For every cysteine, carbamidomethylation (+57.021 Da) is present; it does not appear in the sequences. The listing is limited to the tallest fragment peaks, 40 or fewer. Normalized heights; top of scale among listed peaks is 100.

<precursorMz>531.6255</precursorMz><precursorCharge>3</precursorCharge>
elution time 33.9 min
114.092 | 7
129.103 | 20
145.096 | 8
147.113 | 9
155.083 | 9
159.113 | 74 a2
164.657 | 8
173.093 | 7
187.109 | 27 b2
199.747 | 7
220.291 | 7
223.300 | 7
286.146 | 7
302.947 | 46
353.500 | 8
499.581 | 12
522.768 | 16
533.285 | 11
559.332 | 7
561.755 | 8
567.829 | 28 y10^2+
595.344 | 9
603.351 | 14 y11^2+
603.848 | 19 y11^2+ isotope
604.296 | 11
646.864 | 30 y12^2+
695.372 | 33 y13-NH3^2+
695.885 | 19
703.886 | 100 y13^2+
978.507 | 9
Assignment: SVNSAGLHTVQRAPR (fairly high)
Chemical formula: C66H113N25O21 | Calculated mass: 1591.8543 Da | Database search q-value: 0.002 | Protein: Partitioning defective 3 homolog (PARD3, Q8TEW0) | Position in protein: 393-407 | Species: Homo sapiens | Measured neutral mass: 1591.855 Da

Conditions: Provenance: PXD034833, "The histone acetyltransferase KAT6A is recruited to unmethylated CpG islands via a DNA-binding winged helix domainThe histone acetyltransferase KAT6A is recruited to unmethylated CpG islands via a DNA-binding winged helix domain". Sampled organism(s): Homo sapiens. The sample: strain: HEK293; material: cells; extract: FLAG immunoprecipitation. The sample was digested using trypsin. Which instrument and fragmentation? Q Exactive HF and HCD.